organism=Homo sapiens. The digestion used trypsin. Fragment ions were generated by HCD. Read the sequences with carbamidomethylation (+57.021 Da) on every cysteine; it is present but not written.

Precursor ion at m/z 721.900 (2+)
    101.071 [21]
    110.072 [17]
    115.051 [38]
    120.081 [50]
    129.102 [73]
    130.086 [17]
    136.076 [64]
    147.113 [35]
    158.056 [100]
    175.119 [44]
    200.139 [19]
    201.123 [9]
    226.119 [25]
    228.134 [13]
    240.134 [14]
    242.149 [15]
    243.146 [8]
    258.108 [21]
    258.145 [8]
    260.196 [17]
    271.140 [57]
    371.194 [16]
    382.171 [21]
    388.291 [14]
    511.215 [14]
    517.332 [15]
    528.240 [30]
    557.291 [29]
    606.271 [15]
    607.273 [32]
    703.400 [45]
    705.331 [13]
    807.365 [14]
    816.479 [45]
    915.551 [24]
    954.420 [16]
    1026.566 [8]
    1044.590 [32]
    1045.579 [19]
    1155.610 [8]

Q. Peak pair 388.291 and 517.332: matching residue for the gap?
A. The gap is 129.041, which matches glutamate (E), residue mass 129.043.

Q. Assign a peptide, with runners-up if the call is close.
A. [Carbamyl]-NLQEVLGEEKLK (90%)

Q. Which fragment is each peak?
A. b1 (158.056) | y1-H2O (129.102) | b2 (271.140) | y6 (703.400) | y7 (816.479) | y1 (147.113) | y9 (1044.590) | b4 (528.240) | y8 (915.551) | b3-NH3 (382.171) | imm Q (101.071) | internal QE (258.108) | y1-NH3 (130.086) | y2 (260.196) | internal LQE (371.194) | y4 (517.332) | internal LQ (242.149) | internal EK-H2O (240.134) | y3 (388.291) | b4-NH3 (511.215) | a2 (243.146) | y10-NH3 (1155.610) | internal EK (258.145)

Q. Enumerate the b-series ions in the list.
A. b1, b2 and b4.